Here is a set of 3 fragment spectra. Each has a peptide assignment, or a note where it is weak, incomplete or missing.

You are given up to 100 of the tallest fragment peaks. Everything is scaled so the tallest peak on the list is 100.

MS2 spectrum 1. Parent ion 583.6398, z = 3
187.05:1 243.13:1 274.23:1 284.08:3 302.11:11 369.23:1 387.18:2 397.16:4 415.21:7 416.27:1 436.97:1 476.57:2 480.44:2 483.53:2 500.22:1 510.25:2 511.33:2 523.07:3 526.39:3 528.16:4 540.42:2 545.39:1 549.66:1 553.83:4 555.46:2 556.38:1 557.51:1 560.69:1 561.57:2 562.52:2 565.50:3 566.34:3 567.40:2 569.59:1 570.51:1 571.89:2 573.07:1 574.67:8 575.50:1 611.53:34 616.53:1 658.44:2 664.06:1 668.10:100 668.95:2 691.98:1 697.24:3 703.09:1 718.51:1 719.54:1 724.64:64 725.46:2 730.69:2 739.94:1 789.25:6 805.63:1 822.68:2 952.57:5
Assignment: DGEIIDFSAGKGEAVLK
Confidence: confident
Also possible: -
Molecular formula: C77H125N19O27
Theoretical neutral mass: 1747.8992 Da
Mass error: -0.9 ppm
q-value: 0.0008
Precursor neutral mass: 1747.898 Da
Marked peaks: 284.08: b3-H2O; 302.11: b3; 397.16: b4-H2O; 415.21: b4; 416.27: b4 M+1; 480.44: y10²⁺; 483.53: y14³⁺; 510.25: b5-H2O; 526.39: y15³⁺; 528.16: b5; 553.83: y11²⁺; 611.53: y12²⁺; 668.10: y13²⁺; 724.64: y14²⁺; 789.25: y15²⁺

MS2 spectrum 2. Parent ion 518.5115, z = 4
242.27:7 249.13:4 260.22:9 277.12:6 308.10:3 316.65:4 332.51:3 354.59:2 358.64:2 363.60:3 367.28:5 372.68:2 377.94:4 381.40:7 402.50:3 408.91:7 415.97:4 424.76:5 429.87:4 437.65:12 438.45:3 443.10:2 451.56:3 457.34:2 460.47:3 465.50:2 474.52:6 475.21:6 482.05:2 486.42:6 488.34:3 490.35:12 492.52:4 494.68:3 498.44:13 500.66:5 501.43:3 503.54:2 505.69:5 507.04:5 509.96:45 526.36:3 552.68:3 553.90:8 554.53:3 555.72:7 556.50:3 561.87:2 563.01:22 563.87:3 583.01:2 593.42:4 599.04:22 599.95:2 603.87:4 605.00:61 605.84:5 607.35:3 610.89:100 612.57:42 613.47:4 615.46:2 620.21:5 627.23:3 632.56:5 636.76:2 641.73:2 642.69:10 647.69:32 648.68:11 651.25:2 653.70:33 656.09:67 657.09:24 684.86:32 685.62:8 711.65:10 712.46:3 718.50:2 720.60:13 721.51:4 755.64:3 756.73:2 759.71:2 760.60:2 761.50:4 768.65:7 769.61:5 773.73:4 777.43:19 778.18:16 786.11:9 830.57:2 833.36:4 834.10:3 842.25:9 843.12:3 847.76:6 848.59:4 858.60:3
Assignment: LKFENESVEHFANHEIK
Confidence: possible
Also possible: LKFENESVEHFANHELK, possible
The I/L forms fit the peaks equally well.
Precursor neutral mass: 2070.017 Da
Marked peaks for the first candidate: 260.22: y2; 437.65: y11³⁺; 490.35: a4; 498.44: y8²⁺; 526.36: y4; 563.01: y9²⁺; 610.89: y15³⁺; 612.57: y10²⁺; 642.69: b16³⁺; 653.70: y16³⁺; 656.09: y11²⁺; 720.60: y12²⁺; 777.43: y13²⁺; 842.25: b14²⁺ or y14²⁺

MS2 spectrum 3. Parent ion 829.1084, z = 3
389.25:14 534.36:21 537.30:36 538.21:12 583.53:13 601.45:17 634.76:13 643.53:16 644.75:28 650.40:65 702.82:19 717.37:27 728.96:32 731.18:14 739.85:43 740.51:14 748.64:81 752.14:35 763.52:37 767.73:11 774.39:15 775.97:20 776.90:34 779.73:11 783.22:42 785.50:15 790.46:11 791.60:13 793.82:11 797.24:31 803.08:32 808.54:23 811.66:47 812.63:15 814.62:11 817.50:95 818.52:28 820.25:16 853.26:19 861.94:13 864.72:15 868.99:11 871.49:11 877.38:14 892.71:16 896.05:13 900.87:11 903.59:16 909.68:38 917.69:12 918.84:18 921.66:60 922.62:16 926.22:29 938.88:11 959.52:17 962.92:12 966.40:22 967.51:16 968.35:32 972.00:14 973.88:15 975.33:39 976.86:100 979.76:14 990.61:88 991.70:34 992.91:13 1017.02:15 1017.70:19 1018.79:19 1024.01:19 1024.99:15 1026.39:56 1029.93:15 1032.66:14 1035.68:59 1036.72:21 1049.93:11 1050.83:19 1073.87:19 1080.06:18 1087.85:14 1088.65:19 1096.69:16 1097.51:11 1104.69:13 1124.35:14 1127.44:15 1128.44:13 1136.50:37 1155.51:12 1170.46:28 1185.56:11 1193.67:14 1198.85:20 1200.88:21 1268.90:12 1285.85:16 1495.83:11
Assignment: VDGYVTNKLPLSYNGTIIDQFK
Confidence: confident
Also possible: -
Molecular formula: C114H177N27O35
Theoretical neutral mass: 2484.2900 Da
Mass error: +5.4 ppm
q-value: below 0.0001
Precursor neutral mass: 2484.303 Da
Marked peaks: 534.36: b5; 537.30: y4; 538.21: y4 M+1; 643.53: y11²⁺; 650.40: y5; 748.64: y13²⁺; 763.52: y6; 783.22: b14²⁺; 811.66: b15²⁺; 861.94: b16²⁺; 868.99: y15²⁺; 903.59: y8-H2O; 909.68: b17-H2O²⁺; 918.84: b17²⁺; 921.66: y8; 922.62: y8 M+1; 926.22: y16²⁺; 975.33: b18²⁺; 976.86: y17²⁺; 990.61: b9; 991.70: b9 M+1; 1026.39: y18²⁺; 1032.66: b19²⁺; 1035.68: y9; 1036.72: y9 M+1; 1096.69: b20²⁺; 1136.50: y20²⁺; 1170.46: b21²⁺; 1193.67: y21²⁺; 1495.83: y13

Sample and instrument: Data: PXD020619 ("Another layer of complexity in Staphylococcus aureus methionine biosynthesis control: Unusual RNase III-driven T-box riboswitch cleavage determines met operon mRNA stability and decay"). Sample origin: Staphylococcus aureus subsp. aureus str. Newman. Sample conditions: strain: Newman; material: cells; medium: chemically defined medium without methionine; treatment: methionine addition after methionine deprivation; dose: 10 mM methionine; time: 240 min after methionine addition; method: Orbitrap Elite, label-free. Enzyme: trypsin. Peptides were fragmented with CID. Fragment masses are of low resolution, good to about 0.5 m/z.